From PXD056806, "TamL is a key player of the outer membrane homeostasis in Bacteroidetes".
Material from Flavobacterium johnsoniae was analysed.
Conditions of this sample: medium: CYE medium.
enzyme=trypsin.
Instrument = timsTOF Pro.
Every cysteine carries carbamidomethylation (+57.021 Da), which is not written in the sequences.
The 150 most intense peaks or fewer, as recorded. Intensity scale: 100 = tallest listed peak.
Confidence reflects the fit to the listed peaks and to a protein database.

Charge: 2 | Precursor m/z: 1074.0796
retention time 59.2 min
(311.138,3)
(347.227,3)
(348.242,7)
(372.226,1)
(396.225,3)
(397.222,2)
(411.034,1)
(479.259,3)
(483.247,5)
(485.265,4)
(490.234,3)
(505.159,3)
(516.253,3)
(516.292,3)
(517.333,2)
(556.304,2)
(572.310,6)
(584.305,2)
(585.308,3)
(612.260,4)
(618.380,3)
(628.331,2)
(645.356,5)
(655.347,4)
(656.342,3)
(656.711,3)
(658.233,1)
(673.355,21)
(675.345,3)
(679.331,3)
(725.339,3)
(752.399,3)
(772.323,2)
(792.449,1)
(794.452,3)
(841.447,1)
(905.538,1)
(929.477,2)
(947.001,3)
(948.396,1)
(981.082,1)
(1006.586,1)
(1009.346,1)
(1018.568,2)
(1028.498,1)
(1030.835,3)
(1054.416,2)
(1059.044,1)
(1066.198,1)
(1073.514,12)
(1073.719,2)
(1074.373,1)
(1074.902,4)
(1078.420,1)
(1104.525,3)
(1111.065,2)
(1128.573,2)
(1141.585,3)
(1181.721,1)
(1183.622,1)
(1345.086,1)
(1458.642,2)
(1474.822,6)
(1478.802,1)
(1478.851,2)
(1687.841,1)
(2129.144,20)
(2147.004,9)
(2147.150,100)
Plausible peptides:
  LAASATGTPSGNITISSTGIVTK (prob. 90%)
Monoisotopic mass: 2146.1481 Da; Precursor error: -1.6 ppm; Intensity explained: 52%; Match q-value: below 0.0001; Protein: PKD domain containing protein (Fjoh_4051, A5FCL5); Species: Flavobacterium johnsoniae; Precursor neutral mass: 2146.145 Da; Residues whose order the peaks leave open: L1-G7, P9-N12, V21-K23
Annotated peaks: 347.23 = y3, 396.23 = b5-H2O, 517.33 = y5, 572.31 = b7, 618.38 = y6, 645.36 = a8, 655.35 = b8-H2O, 673.36 = b8, 752.40 = b9-H2O, 792.45 = y8, 905.54 = y9, 1006.59 = y10, 1028.50 = b12, 1141.59 = b13, 1474.82 = y15, 1687.84 = b19, 2147.15 = precursor